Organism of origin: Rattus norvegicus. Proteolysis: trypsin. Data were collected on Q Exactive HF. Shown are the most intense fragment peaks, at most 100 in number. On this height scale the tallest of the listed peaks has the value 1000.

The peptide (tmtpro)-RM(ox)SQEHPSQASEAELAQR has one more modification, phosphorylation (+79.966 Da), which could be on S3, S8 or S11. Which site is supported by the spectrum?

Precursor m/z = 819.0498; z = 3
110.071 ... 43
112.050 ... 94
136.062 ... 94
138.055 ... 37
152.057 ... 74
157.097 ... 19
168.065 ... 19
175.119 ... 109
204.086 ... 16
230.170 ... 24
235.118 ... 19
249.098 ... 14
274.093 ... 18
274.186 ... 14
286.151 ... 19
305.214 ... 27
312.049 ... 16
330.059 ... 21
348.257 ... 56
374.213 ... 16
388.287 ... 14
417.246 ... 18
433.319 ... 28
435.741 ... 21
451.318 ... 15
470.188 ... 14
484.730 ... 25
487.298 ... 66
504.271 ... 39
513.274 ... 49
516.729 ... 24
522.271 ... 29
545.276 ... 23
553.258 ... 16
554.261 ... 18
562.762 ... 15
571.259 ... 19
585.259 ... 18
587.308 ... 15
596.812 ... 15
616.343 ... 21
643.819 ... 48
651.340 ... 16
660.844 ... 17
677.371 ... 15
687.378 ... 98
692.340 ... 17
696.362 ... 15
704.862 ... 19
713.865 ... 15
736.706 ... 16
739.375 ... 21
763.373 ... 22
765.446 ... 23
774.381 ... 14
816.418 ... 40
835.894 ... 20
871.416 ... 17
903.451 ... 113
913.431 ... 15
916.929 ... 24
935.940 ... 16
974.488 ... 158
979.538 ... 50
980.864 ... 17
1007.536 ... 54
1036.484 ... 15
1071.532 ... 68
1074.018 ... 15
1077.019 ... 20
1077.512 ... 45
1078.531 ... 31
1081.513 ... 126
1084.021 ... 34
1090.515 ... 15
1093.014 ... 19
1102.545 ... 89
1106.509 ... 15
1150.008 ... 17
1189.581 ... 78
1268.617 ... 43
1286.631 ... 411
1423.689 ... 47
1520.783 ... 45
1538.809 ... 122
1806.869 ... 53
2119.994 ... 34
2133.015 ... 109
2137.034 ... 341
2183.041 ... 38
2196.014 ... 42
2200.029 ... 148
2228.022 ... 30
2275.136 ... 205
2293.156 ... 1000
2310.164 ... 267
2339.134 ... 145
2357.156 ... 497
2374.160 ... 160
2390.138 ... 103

Localized to S3: (tmtpro)-RM(ox)S(ph)QEHPSQASEAELAQR. The site that agrees with y12++ at 643.819, y11 at 1189.581 and y12 at 1286.631 is S3 and not S8. The ion evidence from y8 at 903.451, y9 at 974.488 and y12 at 1286.631 matches a modified S3 and not a modification on S11.

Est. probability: 99%
Peak annotations:
175.119,y1
374.213,y3
487.298,y4
616.343,y5
687.378,y6
816.418,y7
903.451,y8
974.488,y9
1102.545,y10
1189.581,y11
1286.631,y12
643.819,y12++
1423.689,y13
516.729,b5++
585.259,b6++
286.151,y2-NH3
1268.617,y12-H2O
677.371,b3-H3PO4
1071.532,b6-H3PO4
692.340,b9-H3PO4++
835.894,b12-H3PO4++
871.416,b13-H3PO4++
935.940,b14-H3PO4++
2183.041,b17-H3PO4
433.319,a1
110.071,H immonium
305.214,tag ion